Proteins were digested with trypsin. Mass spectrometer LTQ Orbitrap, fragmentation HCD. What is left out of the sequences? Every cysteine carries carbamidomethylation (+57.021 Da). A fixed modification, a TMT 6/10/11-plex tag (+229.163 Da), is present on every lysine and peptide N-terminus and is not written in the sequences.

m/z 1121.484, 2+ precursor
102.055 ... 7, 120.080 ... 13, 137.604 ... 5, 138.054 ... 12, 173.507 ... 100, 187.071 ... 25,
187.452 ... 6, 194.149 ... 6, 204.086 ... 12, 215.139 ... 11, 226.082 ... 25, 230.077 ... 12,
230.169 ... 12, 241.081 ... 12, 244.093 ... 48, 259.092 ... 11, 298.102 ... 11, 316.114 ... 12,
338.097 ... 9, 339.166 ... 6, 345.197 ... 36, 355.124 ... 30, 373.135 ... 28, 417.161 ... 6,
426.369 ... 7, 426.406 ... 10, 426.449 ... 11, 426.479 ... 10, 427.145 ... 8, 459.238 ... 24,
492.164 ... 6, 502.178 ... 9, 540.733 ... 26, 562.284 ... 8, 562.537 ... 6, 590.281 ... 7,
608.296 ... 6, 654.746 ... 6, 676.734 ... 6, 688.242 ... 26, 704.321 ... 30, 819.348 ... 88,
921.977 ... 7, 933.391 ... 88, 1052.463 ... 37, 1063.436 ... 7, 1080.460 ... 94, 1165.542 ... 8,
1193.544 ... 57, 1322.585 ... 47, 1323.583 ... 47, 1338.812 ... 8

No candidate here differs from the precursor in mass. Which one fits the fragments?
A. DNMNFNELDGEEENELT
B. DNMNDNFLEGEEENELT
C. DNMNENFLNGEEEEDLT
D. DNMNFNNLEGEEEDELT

B, peptide DNMNDNFLEGEEENELT.

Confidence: 99%
Matched peaks: 1080.460 is b7+, 933.391 is b6+, 819.348 is b5+, 1193.544 is b8+, 244.093 is internal EN, 1323.583 is b9+ isotope, 1322.585 is b9+, 1052.463 is a7+, 345.197 is b1+, 704.321 is b4+, 355.124 is internal EEN-H2O, 373.135 is internal EEN, 226.082 is internal EN-H2O, 187.071 is internal EG, 459.238 is b2+, 120.080 is immonium F, 241.081 is internal EE-H2O, 230.169 is cleaved tag, 316.114 is internal EGE, 230.077 is internal ND, 298.102 is internal EGE-H2O, 259.092 is internal EE, 215.139 is y2-H2O+, 502.178 is internal EEEN, 562.284 is a3+, 1165.542 is a8+, 1063.436 is b7-NH3+, 590.281 is b3+, 102.055 is y1-H2O+